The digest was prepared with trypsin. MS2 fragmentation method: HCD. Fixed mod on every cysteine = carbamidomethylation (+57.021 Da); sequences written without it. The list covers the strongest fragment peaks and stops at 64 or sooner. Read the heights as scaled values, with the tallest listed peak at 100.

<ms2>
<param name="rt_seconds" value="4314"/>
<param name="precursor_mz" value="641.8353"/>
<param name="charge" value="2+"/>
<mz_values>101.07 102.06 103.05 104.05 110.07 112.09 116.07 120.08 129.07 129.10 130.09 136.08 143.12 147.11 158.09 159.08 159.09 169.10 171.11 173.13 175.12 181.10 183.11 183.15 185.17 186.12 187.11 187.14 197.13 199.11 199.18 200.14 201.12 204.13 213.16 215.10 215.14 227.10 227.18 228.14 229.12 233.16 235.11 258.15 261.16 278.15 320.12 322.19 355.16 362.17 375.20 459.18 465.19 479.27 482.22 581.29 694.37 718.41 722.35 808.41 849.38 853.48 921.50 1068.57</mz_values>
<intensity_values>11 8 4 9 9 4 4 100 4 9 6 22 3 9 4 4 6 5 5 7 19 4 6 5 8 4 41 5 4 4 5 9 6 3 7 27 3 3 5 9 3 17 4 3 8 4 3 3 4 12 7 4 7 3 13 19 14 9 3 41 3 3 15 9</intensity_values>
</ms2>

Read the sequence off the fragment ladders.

The neutral mass is 1281.656 Da for the 2+ precursor at m/z 641.8353.

From a start of water plus a proton (19.018), the y ions read from the C-terminal end:
y1 175.12: +156.10 = R
y2 322.19: +147.07 = F
y3 482.22: +160.03 = C(+57.02)
y4 581.29: +99.07 = V
y5 694.37: +113.08 = L/I
y6 808.41: +114.04 = N
y7 921.50: +113.09 = L/I
y8 1068.57: +147.07 = F
Between the last y ion and the whole peptide (MH+): 214.09 = a gap consistent with D + V

The b series goes from the N-terminus, and its starting value is a proton (1.007):
b2 215.10: +214.09 = a gap consistent with D + V
b3 362.17: +147.07 = F

From these steps alone: {214.09}FLNLVCFR. L stands for leucine or isoleucine, which have the same mass.

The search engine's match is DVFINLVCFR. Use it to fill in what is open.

The gap of 214.09 is DV, calculated 214.095.
Its calculated mass is 1281.654 Da, and the precursor gives 1281.656.

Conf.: near certain
Fragment ions: 175.12: y1, 322.19: y2, 482.22: y3, 581.29: y4, 694.37: y5, 808.41: y6, 921.50: y7, 1068.57: y8, 215.10: b2, 362.17: b3, 158.09: y1-NH3, 465.19: y3-NH3, 187.11: a2, 185.17: internal-LV-CO, 200.14: internal-IN-CO, 213.16: internal-LV, 228.14: internal-IN, 233.16: internal-FI-CO, 261.16: internal-FI, 375.20: internal-FIN, 112.09: Imm-R-NH3, 120.08: Imm-F